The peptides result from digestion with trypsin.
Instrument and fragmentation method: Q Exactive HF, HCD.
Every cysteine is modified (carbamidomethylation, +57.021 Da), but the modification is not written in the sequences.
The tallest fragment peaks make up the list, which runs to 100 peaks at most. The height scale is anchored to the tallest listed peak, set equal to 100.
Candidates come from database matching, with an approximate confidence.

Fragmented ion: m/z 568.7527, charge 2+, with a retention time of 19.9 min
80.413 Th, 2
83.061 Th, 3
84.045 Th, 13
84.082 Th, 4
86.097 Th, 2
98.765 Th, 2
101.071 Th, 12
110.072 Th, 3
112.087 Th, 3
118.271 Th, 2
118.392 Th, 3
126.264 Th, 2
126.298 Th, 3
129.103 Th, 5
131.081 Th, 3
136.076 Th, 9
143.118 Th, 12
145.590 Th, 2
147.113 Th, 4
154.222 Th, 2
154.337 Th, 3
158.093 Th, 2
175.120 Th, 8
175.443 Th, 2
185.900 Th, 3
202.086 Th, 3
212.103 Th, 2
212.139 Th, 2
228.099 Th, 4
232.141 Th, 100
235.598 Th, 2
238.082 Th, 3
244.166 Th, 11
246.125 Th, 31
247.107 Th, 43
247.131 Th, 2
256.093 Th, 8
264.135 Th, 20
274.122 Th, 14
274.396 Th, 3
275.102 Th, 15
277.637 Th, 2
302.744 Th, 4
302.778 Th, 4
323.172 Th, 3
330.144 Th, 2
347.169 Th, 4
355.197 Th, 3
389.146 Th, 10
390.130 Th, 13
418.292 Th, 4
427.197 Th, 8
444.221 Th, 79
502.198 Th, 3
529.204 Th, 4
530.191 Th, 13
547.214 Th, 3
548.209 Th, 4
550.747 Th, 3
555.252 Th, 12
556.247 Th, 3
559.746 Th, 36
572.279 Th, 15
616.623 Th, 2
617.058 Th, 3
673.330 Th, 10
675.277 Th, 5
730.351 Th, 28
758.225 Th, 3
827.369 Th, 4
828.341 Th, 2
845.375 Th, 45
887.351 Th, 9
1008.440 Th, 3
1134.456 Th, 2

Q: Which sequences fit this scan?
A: QYDGTQPDGR
Confidence in the match: confident, 99%
Other contenders: none close

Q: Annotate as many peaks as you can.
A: [(232.14, "y(2)"), (444.22, "y(4)"), (845.38, "y(8)"), (559.75, "precursor-H2O 2+"), (730.35, "y(7)"), (264.14, "a(2)"), (275.10, "b(2)-NH3"), (572.28, "y(5)"), (274.12, "b(2)-H2O"), (84.05, "imm. Q-NH3"), (390.13, "b(3)-NH3"), (101.07, "a(1)"), (555.25, "y(5)-NH3"), (389.15, "b(3)-H2O"), (673.33, "y(6)"), (136.08, "imm. Y"), (887.35, "b(8)-H2O"), (427.20, "y(4)-NH3"), (175.12, "y(1)"), (675.28, "b(6)-H2O"), (347.17, "y(3)"), (827.37, "y(8)-H2O"), (547.21, "b(5)-H2O"), (1008.44, "y(9)"), (112.09, "imm. R-NH3"), (828.34, "y(8)-NH3"), (158.09, "y(1)-NH3"), (330.14, "y(3)-NH3"), (277.64, "y(5)-H2O 2+")]

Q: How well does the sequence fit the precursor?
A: Calculated m/z: 568.7520; error: +1.3 ppm.

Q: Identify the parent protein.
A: LD12946p (MSBP, Q9VXM4), residues 90 to 99.

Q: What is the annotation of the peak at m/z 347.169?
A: The m/z 347.169 peak is y(3), meaning the last 3 residues (DGR), charge 1+.

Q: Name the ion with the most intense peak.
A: That's y(2) at m/z 232.141, in other words the last 2 residues (GR), charge 1+.